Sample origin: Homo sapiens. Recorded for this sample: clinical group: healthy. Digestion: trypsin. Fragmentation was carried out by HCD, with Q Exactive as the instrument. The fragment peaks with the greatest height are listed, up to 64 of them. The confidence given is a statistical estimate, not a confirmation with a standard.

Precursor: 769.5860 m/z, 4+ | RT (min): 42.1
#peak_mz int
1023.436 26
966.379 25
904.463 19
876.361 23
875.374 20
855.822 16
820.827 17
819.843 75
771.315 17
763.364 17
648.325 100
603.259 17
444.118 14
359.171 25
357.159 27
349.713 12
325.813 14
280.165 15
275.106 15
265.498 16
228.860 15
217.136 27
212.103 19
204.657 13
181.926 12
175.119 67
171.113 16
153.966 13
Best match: C(cam)PVTYGQC(cam)LMLNPPNFC(cam)EMDGQC(cam)KR, probability 0.90
Theoretical neutral mass: 3074.2999 Da; Mass error: +4.9 ppm; Matched intensity: 57%; Bond coverage: 7 of 24; Protein match: Antileukoproteinase (SLPI, P03973); Position in protein: 89-113; Species: Homo sapiens; Measured neutral mass: 3074.315 Da; Residues the ladder does not order: C1-V3, T4-C8, L9-N12, P14-C17, E18-D20, G21-K24
Fragment ions: 648.325 = y_5; 819.843 = y_13++; 175.119 = y_1; 357.159 = b_3; 1023.436 = y_8; 966.379 = b_8; 359.171 = internal PNF; 212.103 = internal NP; 603.259 = b_5-H2O; 771.315 = y_12++